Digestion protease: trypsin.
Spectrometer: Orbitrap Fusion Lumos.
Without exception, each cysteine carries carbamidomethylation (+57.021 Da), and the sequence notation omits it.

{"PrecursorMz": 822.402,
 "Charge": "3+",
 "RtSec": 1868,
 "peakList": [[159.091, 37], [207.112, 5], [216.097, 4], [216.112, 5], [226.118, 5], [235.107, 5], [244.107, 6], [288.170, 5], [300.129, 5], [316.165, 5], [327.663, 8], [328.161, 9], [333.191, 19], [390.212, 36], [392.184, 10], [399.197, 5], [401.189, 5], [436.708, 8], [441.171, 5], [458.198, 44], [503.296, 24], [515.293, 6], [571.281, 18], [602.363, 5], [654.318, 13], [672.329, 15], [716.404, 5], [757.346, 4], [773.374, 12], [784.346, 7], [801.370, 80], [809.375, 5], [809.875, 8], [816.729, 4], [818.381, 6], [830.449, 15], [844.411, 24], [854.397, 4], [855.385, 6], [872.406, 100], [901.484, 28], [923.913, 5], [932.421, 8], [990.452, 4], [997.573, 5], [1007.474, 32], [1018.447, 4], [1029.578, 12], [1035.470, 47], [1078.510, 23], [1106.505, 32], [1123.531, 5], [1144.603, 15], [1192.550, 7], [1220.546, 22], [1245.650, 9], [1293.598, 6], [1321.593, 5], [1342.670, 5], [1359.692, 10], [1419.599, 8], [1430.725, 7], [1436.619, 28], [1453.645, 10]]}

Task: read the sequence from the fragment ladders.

The precursor at m/z 822.402 with charge 3+ has a neutral mass of 2464.184 Da.

The y ions, taken from the C-terminus, build up from water plus a proton (19.018):
y2 333.191: +314.173 = possibly K + W
y3 390.212: +57.021 = G
y4 503.296: +113.084 = L/I
y5 602.363: +99.067 = V
y6 716.404: +114.041 = N
y7 830.449: +114.045 = N
y8 901.484: +71.035 = A
y9 1029.578: +128.094 = K
y10 1144.603: +115.025 = D
y11 1245.650: +101.047 = T
y12 1359.692: +114.042 = N
y13 1430.725: +71.033 = A
From the last y ion to the intact peptide (MH+): 1034.47 = an open gap

Reading the b ions from the N-terminus, with a proton (1.007) as the start:
b? 458.198: +457.191 = an open gap
b? 571.281: +113.083 = L/I
b? 672.329: +101.048 = T
b? 801.370: +129.041 = E
b? 872.406: +71.036 = A
b? 1035.470: +163.064 = Y
b? 1106.505: +71.035 = A
b? 1220.546: +114.041 = N
b? 1321.593: +101.047 = T
b? 1436.619: +115.026 = D

These singly charged ions give only part of the sequence: [457.191]LTEAYANTDKANNVLG[314.173]. L is written for L/I.

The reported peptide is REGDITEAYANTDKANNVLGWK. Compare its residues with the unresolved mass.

457.191 Da is REGD, whose residues add up to 457.192.
314.173 Da is WK, whose residues add up to 314.174.
The whole peptide comes to 2464.198 Da, against 2464.184 measured.

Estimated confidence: very high, 99%
Annotation: 872.406 (b8), 801.370 (b7), 1035.470 (b9), 458.198 (b4), 159.091 (Imm-W), 390.212 (y3), 1106.505 (b10), 1007.474 (a9), 901.484 (y8), 1436.619 (b13), 844.411 (a8), 503.296 (y4), 1078.510 (a10), 1220.546 (b11), 333.191 (y2), 571.281 (b5), 672.329 (b6), 830.449 (y7), 1144.603 (y10), 654.318 (b6-H2O), 773.374 (a7), 1029.578 (y9), 1359.692 (y12), 392.184 (b7-H2O++), 1245.650 (y11), 328.161 (internal-NNV), 327.663 (b6-H2O++), 1419.599 (b13-NH3), 932.421 (b17++), 809.875 (b15-H2O++ iso1), 436.708 (b8++), 784.346 (b7-NH3), 1192.550 (a11), 1430.725 (y13), 1293.598 (a12), 855.385 (b8-NH3), 244.107 (internal-GW), 818.381 (b15++), 515.293 (y9++), 441.171 (b4-NH3), 809.375 (b15-H2O++), 399.197 (internal-ANNV), 207.112 (internal-AY-CO), 216.112 (internal-GW-CO), 1321.593 (b12), 923.913 (b17-NH3++), 602.363 (y5), 716.404 (y6), 1342.670 (y12-NH3), 401.189 (b7++), 316.165 (y2-NH3), 300.129 (internal-ANN), 235.107 (internal-AY), 816.729 (precursor-NH3+++), 1018.447 (b9-NH3), 216.097 (internal-NT), 854.397 (b8-H2O)